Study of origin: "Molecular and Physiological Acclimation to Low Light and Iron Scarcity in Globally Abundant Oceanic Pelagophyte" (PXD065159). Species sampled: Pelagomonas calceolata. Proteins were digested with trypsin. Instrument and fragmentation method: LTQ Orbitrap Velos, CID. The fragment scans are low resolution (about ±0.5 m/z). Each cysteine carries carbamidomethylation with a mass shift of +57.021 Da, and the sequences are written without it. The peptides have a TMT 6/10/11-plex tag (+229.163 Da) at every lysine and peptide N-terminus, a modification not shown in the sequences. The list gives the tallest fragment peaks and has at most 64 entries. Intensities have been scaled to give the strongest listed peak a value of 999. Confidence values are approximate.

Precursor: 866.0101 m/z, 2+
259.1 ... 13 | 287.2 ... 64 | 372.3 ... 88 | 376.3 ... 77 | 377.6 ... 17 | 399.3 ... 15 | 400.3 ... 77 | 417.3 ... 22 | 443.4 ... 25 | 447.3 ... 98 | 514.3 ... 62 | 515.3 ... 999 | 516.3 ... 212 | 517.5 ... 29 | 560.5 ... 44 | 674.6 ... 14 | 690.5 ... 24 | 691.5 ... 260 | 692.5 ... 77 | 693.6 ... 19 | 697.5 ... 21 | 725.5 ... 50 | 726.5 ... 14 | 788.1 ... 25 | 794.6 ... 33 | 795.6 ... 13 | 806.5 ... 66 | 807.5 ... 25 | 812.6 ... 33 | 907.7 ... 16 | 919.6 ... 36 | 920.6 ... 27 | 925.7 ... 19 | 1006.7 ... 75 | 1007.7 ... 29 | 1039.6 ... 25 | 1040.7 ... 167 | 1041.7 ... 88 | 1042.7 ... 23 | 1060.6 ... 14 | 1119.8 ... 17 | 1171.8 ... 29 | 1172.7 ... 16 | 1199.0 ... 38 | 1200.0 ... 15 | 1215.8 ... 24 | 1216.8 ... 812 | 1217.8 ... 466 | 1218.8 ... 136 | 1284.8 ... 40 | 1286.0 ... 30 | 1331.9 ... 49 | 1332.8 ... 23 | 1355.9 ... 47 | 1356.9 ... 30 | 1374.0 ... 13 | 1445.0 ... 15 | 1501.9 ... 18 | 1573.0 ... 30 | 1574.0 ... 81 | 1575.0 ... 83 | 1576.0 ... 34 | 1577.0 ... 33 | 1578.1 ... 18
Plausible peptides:
- GIDPLSLDMLAK	99%
Mods: only the fixed ones; Intensity explained: 81%; Bonds covered: 10 of 11; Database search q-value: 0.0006; From protein: CCT-zeta (PECAL_3P24470, A0A8J2SSU4); Location: 328-339; Organism: Pelagomonas calceolata; Observed mass: 1730.006 Da
Labelled peaks: 287.2 is b1, 372.3 is a2, 376.3 is y1, 400.3 is b2, 447.3 is y2, 515.3 is b3, 516.3 is b3 M+1, 691.5 is y4, 692.5 is y4 M+1, 697.5 is a5, 725.5 is b5, 726.5 is b5 M+1, 794.6 is b6-H2O, 795.6 is b6-H2O M+1, 806.5 is y5, 807.5 is y5 M+1, 812.6 is b6, 919.6 is y6, 925.7 is b7, 1006.7 is y7, 1007.7 is y7 M+1, 1040.7 is b8, 1041.7 is b8 M+1, 1171.8 is b9, 1172.7 is b9 M+1, 1216.8 is y9, 1217.8 is y9 M+1, 1284.8 is b10, 1286.0 is b10 M+1, 1331.9 is y10, 1332.8 is y10 M+1, 1355.9 is b11, 1356.9 is b11 M+1